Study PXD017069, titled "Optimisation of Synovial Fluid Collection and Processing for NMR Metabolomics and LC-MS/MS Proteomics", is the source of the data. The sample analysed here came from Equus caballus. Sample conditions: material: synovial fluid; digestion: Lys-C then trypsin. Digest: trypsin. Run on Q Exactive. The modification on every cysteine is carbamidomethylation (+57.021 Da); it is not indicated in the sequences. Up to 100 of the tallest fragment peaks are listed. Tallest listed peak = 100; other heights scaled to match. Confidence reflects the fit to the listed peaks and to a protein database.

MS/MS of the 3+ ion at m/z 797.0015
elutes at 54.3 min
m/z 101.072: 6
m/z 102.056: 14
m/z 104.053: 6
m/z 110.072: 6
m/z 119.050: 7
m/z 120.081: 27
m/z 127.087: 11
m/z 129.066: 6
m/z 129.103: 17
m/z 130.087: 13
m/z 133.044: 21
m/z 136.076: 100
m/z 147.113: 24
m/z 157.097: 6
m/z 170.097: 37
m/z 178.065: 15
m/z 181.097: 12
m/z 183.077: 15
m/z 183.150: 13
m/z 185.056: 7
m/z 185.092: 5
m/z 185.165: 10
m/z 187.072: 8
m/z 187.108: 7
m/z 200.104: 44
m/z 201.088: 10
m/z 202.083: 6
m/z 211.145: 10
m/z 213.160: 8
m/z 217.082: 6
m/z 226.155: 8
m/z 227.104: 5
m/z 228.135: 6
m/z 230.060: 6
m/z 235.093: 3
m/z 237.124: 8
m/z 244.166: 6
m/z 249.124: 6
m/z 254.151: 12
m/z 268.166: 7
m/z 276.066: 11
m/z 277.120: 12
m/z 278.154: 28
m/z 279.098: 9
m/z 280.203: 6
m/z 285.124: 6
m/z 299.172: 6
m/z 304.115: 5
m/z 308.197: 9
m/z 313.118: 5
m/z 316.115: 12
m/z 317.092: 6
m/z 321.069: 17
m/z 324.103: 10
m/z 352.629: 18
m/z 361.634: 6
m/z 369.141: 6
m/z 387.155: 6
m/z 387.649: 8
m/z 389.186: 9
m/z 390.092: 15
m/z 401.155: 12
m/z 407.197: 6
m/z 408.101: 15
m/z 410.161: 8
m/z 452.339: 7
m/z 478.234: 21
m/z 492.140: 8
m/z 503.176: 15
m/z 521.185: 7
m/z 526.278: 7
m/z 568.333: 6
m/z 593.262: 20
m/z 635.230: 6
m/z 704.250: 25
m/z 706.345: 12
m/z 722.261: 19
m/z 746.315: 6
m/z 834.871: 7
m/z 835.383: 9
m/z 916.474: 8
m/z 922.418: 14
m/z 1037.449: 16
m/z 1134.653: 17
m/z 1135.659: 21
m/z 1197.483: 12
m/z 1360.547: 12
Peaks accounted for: y1 +K 147.113; y2 +M 278.154; y3 +E 407.197; y4 +A 478.234; y5 +D 593.262; y6 +I 706.345; y7 +E 835.383; y8 +S 922.418; y9 +D 1037.449; y10 +C 1197.483; y11 +Y 1360.547; b2 +CC 321.069; b3 +S 408.101; b4 +I 521.185; b5 +N 635.230; b6 +S 722.261; y1-H2O 129.103; y1-NH3 130.087; y3-H2O 389.186; b3-H2O 390.092; b4-H2O 503.176; b6-H2O 704.250; a1 133.044; SP-CO internal 157.097; AE-H2O internal 183.077; PL-CO internal 183.150; SP internal 185.092; DA internal 187.072; AE internal 201.088; NS internal 202.083; PL internal 211.145; SE internal 217.082; IN internal 228.135; CD internal 276.066; PPL internal 308.197; DAE internal 316.115; YC internal 324.103; CDSE internal 492.140; PPLYCD internal 746.315; imm. E 102.056; imm. M 104.053; imm. Y 136.076
Proposed sequence: CCSINSPPLYCDSEIDAEMK 99%
PTMs: only the fixed ones
Elemental formula: C97H153N25O37S4
Calculated monoisotopic mass: 2387.9742 Da
Precursor error: +3.5 ppm
Share of listed intensity explained: 57%
Backbone bonds with an ion: 16 of 19
Protein match: Vitamin D-binding protein (GC, F6T0P6)
Residues: 466-485
Organism: Equus caballus